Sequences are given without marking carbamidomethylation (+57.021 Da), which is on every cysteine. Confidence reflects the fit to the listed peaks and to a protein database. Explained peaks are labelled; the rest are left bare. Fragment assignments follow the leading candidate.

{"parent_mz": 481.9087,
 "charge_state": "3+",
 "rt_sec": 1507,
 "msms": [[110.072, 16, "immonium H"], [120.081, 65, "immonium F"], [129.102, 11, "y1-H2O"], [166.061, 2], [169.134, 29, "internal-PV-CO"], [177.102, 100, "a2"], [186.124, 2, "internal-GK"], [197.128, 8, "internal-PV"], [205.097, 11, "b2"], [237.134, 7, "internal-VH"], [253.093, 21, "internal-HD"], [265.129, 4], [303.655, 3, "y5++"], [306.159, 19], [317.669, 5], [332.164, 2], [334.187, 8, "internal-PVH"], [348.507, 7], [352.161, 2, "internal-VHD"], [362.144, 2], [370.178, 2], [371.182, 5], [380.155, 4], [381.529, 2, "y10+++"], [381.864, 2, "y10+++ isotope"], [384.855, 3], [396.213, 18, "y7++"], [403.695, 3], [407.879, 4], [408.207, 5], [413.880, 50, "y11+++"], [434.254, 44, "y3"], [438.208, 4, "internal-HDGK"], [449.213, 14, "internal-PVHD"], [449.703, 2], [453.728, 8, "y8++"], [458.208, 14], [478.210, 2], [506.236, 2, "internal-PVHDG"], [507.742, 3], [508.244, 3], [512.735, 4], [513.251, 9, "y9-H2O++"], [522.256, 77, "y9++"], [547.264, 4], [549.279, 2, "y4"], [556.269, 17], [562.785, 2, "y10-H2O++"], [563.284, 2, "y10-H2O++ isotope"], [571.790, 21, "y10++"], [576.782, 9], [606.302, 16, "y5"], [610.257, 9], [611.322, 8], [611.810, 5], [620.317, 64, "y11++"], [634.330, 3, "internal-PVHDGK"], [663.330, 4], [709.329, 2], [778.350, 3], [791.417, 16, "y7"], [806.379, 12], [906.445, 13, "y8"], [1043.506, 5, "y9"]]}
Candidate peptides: {"GFPVHDGKGDMRK": 0.99}
Calculated mass: 1442.7089 Da
Precursor mass error: -3.2 ppm
Share of listed intensity explained: 80%
Cleavages seen: 8 of 12
Source protein: Heme oxygenase 2 (HMOX2, P30519)
Organism: Homo sapiens
Observed mass: 1442.704 Da

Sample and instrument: Origin (species): Homo sapiens. Dissociation method: HCD.